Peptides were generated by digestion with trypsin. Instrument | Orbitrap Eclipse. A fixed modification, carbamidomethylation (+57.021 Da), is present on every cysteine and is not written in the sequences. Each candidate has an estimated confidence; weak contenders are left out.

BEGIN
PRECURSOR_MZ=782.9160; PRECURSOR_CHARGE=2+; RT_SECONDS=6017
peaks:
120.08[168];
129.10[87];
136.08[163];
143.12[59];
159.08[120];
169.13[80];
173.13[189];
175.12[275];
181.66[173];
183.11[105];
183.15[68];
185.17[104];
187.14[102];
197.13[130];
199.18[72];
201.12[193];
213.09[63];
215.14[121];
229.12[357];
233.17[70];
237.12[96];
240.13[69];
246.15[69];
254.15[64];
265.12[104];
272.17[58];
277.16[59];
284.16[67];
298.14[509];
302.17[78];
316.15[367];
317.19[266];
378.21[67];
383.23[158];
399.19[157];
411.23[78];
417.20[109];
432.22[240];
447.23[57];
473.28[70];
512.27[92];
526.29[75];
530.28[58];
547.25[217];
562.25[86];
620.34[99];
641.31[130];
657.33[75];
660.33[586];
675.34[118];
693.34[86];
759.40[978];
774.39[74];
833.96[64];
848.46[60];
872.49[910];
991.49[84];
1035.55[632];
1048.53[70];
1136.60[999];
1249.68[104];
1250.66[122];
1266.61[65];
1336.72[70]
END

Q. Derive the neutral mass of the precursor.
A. By the relation M = (m/z − 1.00728) × 2, M is 1563.817 Da.

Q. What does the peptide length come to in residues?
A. Peptide length = 14 residues.

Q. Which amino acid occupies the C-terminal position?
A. Arginine, written R.

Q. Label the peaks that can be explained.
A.
m/z 175.12: y1 +R
m/z 246.15: y2 +A
m/z 317.19: y3 +A
m/z 432.22: y4 +D
m/z 547.25: y5 +D
m/z 660.33: y6 +L
m/z 759.40: y7 +V
m/z 872.49: y8 +L
m/z 1035.55: y9 +Y
m/z 1136.60: y10 +T
m/z 1249.68: y11 +I
m/z 1336.72: y12 +S
m/z 229.12: b2 +LD
m/z 316.15: b3 +S
m/z 530.28: b5 +IT
m/z 298.14: b3-H2O
m/z 411.23: b4-H2O
m/z 512.27: b5-H2O
m/z 675.34: b6-H2O
m/z 201.12: a2
m/z 774.39: p-NH3++
m/z 187.14: internal IT-CO
m/z 197.13: internal IT-H2O
m/z 215.14: internal IT
m/z 237.12: internal TY-CO
m/z 265.12: internal TY
m/z 277.16: internal YL
m/z 284.16: internal SIT-H2O
m/z 302.17: internal SIT
m/z 417.20: internal DSIT
m/z 136.08: imm(Y)

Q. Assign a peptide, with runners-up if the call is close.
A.
#1 LDSITYLVLDDAAR, 0.99